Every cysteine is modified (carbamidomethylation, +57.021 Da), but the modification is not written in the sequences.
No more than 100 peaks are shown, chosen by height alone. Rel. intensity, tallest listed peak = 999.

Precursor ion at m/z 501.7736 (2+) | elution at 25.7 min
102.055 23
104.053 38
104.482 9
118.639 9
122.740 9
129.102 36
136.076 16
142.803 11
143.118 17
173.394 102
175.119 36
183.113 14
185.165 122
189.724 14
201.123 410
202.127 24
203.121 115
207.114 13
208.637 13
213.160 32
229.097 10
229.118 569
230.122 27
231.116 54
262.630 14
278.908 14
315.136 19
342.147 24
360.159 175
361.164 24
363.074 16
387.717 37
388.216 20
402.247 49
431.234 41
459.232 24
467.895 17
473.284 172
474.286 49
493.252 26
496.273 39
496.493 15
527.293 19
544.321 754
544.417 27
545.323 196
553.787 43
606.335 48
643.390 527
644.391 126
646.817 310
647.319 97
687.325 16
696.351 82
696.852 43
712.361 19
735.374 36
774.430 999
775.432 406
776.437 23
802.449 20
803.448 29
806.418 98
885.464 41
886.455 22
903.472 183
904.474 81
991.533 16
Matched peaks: y7 (774.430) | y5 (544.321) | b2 (229.118) | y6 (643.390) | a2 (201.123) | y7 isotope (775.432) | y5 isotope (545.323) | y8 (903.472) | b3 (360.159) | y4 (473.284) | y6 isotope (644.391) | int MV-CO (203.121) | y8 isotope (904.474) | int MV (231.116) | y4 isotope (474.286) | y3 (402.247) | a4 (431.234) | y8-H2O (885.464) | Imm-M (104.053) | y7^2+ (387.717) | y1 (175.119) | b2 isotope (230.122) | b3 isotope (361.164) | b3-H2O (342.147) | b4 (459.232) | a2 isotope (202.127) | y7 2nd isotope (776.437) | Imm-E (102.055) | y8-NH3 (886.455) | y7^2+ isotope (388.216) | y5-NH3 (527.293)
Candidate peptides:
1. VEMVAANLR, probability 0.99
Molecular formula: C42H75N13O13S | Calculated mass: 1001.5328 Da | Matched intensity: 78% | Bonds covered: 7 of 8 | Protein match: RNA polymerase sigma factor SigA (sigA, A0A0D8FTL8) | Organism: Ferrimicrobium acidiphilum | Residues the ladder does not order: N7-L8

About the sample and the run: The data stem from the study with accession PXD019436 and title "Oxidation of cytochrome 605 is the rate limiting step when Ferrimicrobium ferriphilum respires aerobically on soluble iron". The sample material stems from Ferrimicrobium acidiphilum DSM 19497. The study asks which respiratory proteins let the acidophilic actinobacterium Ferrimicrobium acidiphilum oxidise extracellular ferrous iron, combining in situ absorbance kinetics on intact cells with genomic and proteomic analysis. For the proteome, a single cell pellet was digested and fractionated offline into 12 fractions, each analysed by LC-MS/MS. Conditions of this sample: run type: fraction series; strain: DSM 19497; material: cells; fraction: basic reverse phase fraction 08. The sample was digested using trypsin. The measurements used Orbitrap Fusion as the mass spectrometer and HCD for fragmentation.